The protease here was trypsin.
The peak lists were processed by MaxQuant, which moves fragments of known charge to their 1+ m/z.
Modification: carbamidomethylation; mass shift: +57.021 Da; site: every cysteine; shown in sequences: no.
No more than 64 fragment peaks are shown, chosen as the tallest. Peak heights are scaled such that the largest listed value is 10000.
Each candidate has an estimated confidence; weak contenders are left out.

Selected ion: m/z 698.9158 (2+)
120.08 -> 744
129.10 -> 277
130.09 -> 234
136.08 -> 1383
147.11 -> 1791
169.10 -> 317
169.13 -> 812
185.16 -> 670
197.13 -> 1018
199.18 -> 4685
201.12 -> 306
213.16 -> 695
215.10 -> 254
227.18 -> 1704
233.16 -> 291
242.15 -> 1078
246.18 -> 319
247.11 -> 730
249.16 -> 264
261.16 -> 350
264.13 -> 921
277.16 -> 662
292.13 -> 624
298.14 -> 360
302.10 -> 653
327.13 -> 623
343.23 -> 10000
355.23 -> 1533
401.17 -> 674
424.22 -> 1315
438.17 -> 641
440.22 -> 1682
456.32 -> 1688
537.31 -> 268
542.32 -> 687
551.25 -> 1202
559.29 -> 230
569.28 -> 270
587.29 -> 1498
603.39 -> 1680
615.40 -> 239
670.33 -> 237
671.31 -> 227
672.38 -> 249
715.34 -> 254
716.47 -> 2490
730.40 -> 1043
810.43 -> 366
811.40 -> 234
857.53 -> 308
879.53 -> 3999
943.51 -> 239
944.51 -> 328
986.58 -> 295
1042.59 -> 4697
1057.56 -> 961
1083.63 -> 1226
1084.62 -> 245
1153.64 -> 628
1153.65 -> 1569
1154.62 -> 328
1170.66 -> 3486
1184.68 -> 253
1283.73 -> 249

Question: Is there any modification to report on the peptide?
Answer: No, nothing to report.

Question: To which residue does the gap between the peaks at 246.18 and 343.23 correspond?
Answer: The two peaks differ by 97.05; this matches proline (P), residue mass 97.05.

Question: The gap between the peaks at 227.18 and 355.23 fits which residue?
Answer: Between the peaks lies a gap of 128.05, matching glutamine (Q), for which the residue mass is 128.06.

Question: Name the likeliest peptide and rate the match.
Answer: LLQYYLFIPVK, probability 0.99

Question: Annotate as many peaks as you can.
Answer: 120.08 = imm. F, 129.10 = y1-H2O, 130.09 = y1-NH3, 136.08 = imm. Y, 147.11 = y1, 169.13 = int PV-CO, 197.13 = int PV, 199.18 = a2, 227.18 = b2, 233.16 = int LF-CO, 242.15 = int LQ, 246.18 = y2, 249.16 = int YL-CO, 261.16 = int LF, 264.13 = int QY-CO, 277.16 = int YL, 292.13 = int QY, 327.13 = int YY, 343.23 = y3, 355.23 = b3, 424.22 = int YLF, 440.22 = int YYL, 456.32 = y4, 603.39 = y5, 716.47 = y6, 879.53 = y7, 1042.59 = y8, 1153.64 = y9-NH3, 1170.66 = y9, 1283.73 = y10

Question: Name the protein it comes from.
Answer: RNA helicase (LOC118269343, A0A2H1VSR9, Spodoptera frugiperda), residues 254 to 264; the same sequence is also encoded elsewhere (other genes: 1).